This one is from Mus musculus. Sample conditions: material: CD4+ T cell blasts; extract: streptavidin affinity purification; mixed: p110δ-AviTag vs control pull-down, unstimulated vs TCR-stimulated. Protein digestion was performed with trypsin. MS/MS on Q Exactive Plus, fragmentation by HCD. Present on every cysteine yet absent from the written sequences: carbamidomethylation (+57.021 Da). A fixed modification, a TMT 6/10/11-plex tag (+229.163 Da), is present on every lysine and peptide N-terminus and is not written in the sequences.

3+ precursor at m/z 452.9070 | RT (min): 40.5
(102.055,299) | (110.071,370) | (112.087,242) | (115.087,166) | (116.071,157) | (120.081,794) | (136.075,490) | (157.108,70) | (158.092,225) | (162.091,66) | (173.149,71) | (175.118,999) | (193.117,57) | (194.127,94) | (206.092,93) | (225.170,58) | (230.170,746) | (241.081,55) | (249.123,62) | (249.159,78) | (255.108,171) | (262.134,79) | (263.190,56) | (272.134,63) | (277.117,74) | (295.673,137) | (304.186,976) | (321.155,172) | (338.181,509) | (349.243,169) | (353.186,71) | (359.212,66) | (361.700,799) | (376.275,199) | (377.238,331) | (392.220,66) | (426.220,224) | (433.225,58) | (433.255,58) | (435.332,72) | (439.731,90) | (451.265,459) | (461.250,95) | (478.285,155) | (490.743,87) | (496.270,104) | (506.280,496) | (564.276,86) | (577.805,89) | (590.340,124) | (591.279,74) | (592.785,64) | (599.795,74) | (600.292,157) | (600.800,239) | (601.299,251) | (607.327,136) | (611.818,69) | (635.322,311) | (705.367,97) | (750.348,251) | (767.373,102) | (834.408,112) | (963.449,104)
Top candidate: FEEDRIYR (confident, 99%)
Modified residues: only the fixed ones; Molecular formula: C58[13C]4H94N15[15N]O18; Calculated monoisotopic mass: 1355.7037 Da; Intensity explained: 73%; Bonds covered: 7 of 7; Protein's organism: Mus musculus; Order not fixed by the main ion series: none
Peak identities: 102.055 Imm-E, 112.087 Imm-R-NH3, 120.081 Imm-F, 136.075 Imm-Y, 157.108 y1-H2O, 158.092 y1-NH3, 175.118 y1, 230.170 cleaved tag, 272.134 internal DR, 295.673 y4-NH3 2+, 304.186 y4 2+, 321.155 y2-NH3, 338.181 y2, 349.243 a1, 353.186 y5-NH3 2+, 361.700 y5 2+, 377.238 b1, 426.220 y6 2+, 433.255 y3-H2O, 451.265 y3, 478.285 a2, 490.743 y7 2+, 506.280 b2, 590.340 y4-NH3, 607.327 a3, 635.322 b3, 705.367 y5-NH3, 750.348 b4, 834.408 y6-NH3, 963.449 y7-NH3